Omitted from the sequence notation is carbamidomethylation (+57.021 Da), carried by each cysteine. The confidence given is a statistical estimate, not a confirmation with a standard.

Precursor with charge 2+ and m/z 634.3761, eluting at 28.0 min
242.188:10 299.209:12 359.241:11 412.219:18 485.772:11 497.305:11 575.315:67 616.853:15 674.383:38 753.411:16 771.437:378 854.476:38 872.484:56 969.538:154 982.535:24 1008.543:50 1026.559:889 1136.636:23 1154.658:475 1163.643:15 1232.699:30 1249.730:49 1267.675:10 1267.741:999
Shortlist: {"IKGPTPVSELAR": "99%"}
Monoisotopic mass: 1266.7296 Da | Mass error: +6.4 ppm | Backbone bonds with an ion: 8 of 11 | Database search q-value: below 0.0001 | Protein match: Teneurin-like YD-shell domain-containing protein (D1632_10710, A0A3M7LBY0) | Species: Chryseobacterium nematophagum | Residues the ladder does not order: S8-E9, L10-R12
What each peak is: 242.188: b2; 299.209: b3; 359.241: y3; 497.305: b5; 575.315: y5; 674.383: y6; 771.437: y7; 854.476: y8-H2O; 872.484: y8; 969.538: y9; 1008.543: y10-H2O; 1026.559: y10; 1136.636: y11-H2O; 1154.658: y11; 1267.741: prec

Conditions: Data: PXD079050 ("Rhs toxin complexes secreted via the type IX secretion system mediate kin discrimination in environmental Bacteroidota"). Biological source: Chryseobacterium nematophagum. Experimental condition: material: culture supernatant (secreted proteins); genotype: wild type; time: overnight culture; extract: TCA precipitation. Protease: trypsin. Spectra from timsTOF HT.